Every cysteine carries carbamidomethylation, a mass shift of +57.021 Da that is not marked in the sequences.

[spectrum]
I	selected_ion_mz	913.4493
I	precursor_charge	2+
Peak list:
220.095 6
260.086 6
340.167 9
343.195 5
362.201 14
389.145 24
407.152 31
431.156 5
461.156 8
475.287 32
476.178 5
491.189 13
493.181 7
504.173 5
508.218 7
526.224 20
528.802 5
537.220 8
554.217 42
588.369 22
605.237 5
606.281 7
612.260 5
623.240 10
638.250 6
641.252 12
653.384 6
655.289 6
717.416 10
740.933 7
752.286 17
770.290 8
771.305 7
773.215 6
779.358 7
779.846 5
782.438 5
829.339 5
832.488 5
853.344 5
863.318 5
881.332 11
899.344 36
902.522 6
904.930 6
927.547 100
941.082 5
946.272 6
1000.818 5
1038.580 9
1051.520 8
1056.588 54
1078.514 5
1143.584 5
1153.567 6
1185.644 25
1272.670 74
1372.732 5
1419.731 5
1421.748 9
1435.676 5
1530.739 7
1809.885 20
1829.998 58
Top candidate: DGSFFSEEPLELLSQK, probability 99%
Modified residues: none; Molecular formula: C82H124N18O29; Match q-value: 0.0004; From protein: Carboxylesterase 5A (Ces5a, Q6AW46); Cleavage: one end was not made by the enzyme
Peak assignments: 260.086 b3, 362.201 y3, 389.145 b4-H2O, 407.152 b4, 475.287 y4, 526.224 a5, 528.802 y9^2, 554.217 b5, 588.369 y5, 623.240 b6-H2O, 641.252 b6, 653.384 int PLELLS, 717.416 y6, 752.286 b7-H2O, 770.290 b7, 881.332 b8-H2O, 899.344 b8, 904.930 parent-NH3^2, 927.547 y8, 1038.580 y9-H2O, 1056.588 y9, 1185.644 y10, 1272.670 y11, 1419.731 y12

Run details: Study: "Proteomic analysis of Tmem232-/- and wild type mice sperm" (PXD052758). In terms of species, the sample is from Mus musculus. The sample: material: sperm from caudal epididymis; time: 8 weeks old; multiplexed genotypes: Tmem232 knockout and wild type. Proteolysis: trypsin. Data were collected on timsTOF Pro. Multiply charged fragments may be listed at their singly charged m/z, since the data were charge-deconvoluted.